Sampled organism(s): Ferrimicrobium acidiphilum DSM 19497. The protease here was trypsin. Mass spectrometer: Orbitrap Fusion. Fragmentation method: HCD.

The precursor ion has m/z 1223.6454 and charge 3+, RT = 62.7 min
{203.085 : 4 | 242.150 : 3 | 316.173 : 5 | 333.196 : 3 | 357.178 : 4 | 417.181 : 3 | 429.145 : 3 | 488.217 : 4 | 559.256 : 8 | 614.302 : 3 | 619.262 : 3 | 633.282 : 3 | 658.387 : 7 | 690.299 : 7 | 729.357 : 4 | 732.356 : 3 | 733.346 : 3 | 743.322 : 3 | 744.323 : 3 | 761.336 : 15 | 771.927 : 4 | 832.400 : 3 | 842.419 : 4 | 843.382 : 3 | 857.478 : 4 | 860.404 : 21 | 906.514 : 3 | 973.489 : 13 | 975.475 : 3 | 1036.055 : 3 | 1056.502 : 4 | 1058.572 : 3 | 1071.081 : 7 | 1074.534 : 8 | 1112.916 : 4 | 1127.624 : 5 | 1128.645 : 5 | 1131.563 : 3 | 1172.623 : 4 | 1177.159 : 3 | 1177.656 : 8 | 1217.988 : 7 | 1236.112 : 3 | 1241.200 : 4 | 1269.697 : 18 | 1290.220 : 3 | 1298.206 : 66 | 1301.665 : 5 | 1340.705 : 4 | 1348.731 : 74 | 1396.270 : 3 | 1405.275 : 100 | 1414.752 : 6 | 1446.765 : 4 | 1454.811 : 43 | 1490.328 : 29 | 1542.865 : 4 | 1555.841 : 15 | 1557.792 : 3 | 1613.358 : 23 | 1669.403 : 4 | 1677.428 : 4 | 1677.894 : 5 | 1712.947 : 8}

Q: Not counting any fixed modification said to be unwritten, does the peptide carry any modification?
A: No, there is none to report.

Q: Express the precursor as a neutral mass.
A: The neutral mass is 3667.914 Da, from (m/z − 1.00728) × 3.

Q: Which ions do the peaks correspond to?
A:
203.085  b2
242.150  internal LQ
316.173  b3
357.178  internal LQD
417.181  internal DMAV
488.217  internal MLQD
559.256  b5
658.387  y6
690.299  b6
743.322  b7-H2O
761.336  b7
771.927  y14 2+
843.382  b8-NH3
860.404  b8
906.514  y17 2+
973.489  b9
1058.572  y10
1071.081  y20 2+
1074.534  b10
1127.624  y21 2+
1131.563  b11
1172.623  y11
1177.159  y22 2+
1177.656  y22 2+ isotope
1217.988  precursor-NH3 3+
1241.200  y23 2+
1269.697  y24 2+
1298.206  y25 2+
1301.665  y12
1348.731  y26 2+
1396.270  y27-H2O 2+
1405.275  y27 2+
1414.752  y13
1454.811  y28 2+
1490.328  y29 2+
1542.865  y14
1555.841  y30 2+
1613.358  y31 2+
1712.947  y16

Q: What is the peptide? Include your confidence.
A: AMLQDMAVLTGGQVIAEEVGLKLENATLDLLGEAR
Match confidence: very high, 99%

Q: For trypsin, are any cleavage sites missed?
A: Number missed: 1, directly after K22.

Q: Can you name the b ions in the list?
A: b2, b3, b5, b6, b7, b8, b9, b10 and b11.